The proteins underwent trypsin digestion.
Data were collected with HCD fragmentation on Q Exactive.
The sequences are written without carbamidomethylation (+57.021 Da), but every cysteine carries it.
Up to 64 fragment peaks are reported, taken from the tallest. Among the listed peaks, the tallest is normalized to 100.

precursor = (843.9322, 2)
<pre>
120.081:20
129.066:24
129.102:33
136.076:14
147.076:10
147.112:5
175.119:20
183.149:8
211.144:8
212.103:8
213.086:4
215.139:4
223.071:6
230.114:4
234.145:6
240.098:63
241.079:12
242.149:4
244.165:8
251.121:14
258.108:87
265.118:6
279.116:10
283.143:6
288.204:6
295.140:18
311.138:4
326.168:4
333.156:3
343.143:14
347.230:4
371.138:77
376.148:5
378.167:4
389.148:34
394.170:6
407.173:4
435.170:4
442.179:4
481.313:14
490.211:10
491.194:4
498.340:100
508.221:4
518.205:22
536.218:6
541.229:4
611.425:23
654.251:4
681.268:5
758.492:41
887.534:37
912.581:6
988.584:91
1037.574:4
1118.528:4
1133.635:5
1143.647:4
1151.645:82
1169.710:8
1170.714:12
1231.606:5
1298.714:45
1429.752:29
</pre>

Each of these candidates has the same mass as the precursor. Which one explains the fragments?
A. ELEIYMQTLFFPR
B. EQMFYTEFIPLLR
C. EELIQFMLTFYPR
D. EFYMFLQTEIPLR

B.

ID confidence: confident
Labelled peaks: immonium F at 120.081 | immonium Y at 136.076 | y_1 at 175.119 | internal-IP-CO at 183.149 | internal-IP at 211.144 | a_2 at 230.114 | b_2-H2O at 240.098 | b_2-NH3 at 241.079 | internal-MF-CO at 251.121 | b_2 at 258.108 | internal-YT at 265.118 | internal-MF at 279.116 | internal-FY-CO at 283.143 | y_2 at 288.204 | internal-FY at 311.138 | b_3-H2O at 371.138 | internal-TEF at 378.167 | b_3 at 389.148 | internal-QMF at 407.173 | internal-MFY at 442.179 | y_4-NH3 at 481.313 | y_4 at 498.340 | a_4 at 508.221 | b_4-H2O at 518.205 | b_4 at 536.218 | internal-FYTE at 541.229 | y_5 at 611.425 | b_5-H2O at 681.268 | y_6 at 758.492 | y_7 at 887.534 | y_8 at 988.584 | y_9-H2O at 1133.635 | y_9 at 1151.645 | y_10 at 1298.714 | y_11 at 1429.752